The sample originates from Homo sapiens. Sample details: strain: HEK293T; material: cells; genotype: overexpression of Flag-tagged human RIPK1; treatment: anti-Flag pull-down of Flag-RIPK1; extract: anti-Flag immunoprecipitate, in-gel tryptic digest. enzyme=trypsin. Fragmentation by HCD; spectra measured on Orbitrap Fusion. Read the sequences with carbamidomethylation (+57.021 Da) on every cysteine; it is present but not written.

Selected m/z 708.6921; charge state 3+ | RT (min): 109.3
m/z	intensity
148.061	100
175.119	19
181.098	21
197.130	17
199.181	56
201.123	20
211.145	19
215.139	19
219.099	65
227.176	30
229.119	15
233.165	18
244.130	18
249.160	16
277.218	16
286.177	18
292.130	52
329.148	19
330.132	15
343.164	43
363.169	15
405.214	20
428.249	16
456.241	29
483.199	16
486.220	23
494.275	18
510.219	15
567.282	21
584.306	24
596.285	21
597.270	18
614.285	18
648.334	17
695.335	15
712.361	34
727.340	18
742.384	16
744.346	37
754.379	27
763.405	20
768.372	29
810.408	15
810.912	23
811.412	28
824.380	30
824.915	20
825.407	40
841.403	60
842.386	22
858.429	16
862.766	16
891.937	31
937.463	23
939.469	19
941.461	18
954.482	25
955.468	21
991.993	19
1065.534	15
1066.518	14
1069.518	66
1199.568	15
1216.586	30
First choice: LDNLQQEIDFLTALYQAE 99%
Monoisotopic mass: 2123.0423 Da | Intensity explained: 52% | Bond coverage: 12 of 17 | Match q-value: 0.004 | Source protein: Keratin, type II cytoskeletal 1 (KRT1, P04264) | Position in protein: 305-322 | Organism: Homo sapiens | Measured neutral mass: 2123.054 Da | Specificity: one end was not made by the enzyme | Residues the ladder does not order: L1-D2, L11-L14, Y15-Q16
Peak identities:
- 148.061: y1+
- 219.099: y2+
- 510.219: y4+
- 229.119: b2+
- 343.164: b3+
- 456.241: b4+
- 584.306: b5+
- 712.361: b6+
- 841.403: b7+
- 954.482: b8+
- 1069.518: b9+
- 1216.586: b10+
- 329.148: y3-H2O+
- 330.132: y3-NH3+
- 567.282: b5-NH3+
- 695.335: b6-NH3+
- 824.380: b7-NH3+
- 937.463: b8-NH3+
- 1199.568: b10-NH3+
- 201.123: a2+
- 428.249: a4+
- 197.130: int(LT-H2O)
- 215.139: int(LT)
- 286.177: int(LTA)
- 292.130: int(YQ)
- 363.169: int(YQA)
- 405.214: int(LYQ)
- 486.220: int(QEID)